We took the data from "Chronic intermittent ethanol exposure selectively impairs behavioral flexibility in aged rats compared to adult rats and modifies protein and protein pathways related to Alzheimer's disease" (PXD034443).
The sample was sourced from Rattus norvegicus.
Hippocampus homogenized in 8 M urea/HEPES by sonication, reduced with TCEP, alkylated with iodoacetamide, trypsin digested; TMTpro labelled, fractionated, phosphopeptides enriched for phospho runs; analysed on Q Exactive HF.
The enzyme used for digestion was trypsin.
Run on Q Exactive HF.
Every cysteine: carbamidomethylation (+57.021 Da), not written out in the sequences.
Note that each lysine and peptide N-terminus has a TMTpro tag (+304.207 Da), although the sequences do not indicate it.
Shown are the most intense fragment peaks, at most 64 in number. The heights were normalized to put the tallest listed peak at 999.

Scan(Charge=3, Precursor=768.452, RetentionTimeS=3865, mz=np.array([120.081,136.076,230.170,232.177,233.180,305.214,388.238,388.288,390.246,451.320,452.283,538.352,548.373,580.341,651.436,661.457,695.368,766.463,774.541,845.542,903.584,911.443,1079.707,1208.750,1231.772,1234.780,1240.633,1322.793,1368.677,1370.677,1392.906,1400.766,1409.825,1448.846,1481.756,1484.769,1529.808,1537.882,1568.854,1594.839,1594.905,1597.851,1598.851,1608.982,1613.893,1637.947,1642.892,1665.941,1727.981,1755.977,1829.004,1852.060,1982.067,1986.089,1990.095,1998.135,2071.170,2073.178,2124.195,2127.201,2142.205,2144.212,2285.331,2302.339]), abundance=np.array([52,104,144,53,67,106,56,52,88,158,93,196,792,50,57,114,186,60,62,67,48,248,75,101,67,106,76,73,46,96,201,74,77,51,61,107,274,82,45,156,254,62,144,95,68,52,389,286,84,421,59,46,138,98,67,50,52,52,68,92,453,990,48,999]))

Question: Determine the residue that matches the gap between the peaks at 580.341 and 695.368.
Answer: Taking the difference yields 115.027, in agreement with aspartate (D), residue mass 115.027.

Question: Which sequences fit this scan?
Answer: FQDTDGKELLPK (near certain, 99%)

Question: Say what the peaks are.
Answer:
548.373  y2+
1755.977  b10+
1642.892  b9+
1529.808  b8+
911.443  b5+
1392.906  y7+
695.368  b3+
451.320  y1+
661.457  y3+
305.214  intact tag
1608.982  y9+
452.283  b1+
1727.981  a10+
1400.766  b7+
774.541  y4+
120.081  F immonium
580.341  b2+
903.584  y5+
1852.060  y11+

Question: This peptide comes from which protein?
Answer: 6-phosphogluconate dehydrogenase, decarboxylating (Pgd, P85968), residues 242 to 253 (not unique: other genes encoding it, 1).

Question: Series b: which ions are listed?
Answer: b1, b2, b3, b5, b7, b8, b9 and b10.